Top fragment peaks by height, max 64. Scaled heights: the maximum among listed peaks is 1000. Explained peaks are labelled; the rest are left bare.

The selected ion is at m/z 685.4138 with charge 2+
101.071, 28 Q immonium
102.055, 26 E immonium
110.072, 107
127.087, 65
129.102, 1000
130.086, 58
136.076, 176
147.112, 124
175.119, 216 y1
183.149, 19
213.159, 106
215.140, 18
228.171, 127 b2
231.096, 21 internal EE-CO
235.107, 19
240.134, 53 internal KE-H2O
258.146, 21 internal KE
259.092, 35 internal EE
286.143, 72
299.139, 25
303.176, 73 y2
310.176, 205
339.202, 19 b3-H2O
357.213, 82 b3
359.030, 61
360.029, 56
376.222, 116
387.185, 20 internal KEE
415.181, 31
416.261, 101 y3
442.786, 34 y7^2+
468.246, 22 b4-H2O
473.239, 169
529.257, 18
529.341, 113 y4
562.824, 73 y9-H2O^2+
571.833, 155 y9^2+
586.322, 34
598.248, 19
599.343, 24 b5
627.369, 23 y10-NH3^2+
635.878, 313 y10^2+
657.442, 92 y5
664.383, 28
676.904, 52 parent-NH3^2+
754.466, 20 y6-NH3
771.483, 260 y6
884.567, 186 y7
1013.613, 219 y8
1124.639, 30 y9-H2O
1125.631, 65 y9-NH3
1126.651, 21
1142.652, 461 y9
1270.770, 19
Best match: VKEEINKIIQR (confidence 99%)
Precursor mass error: +3.0 ppm
Bonds covered: 10 of 10
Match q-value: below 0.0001
Protein match: K Homology domain-containing protein (DPMN_150610, A0A9D4FE32)
Position in protein: 172-182
Species: Dreissena polymorpha

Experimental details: The sample originates from Dreissena polymorpha. Digestion was done with trypsin. Which instrument? Q Exactive.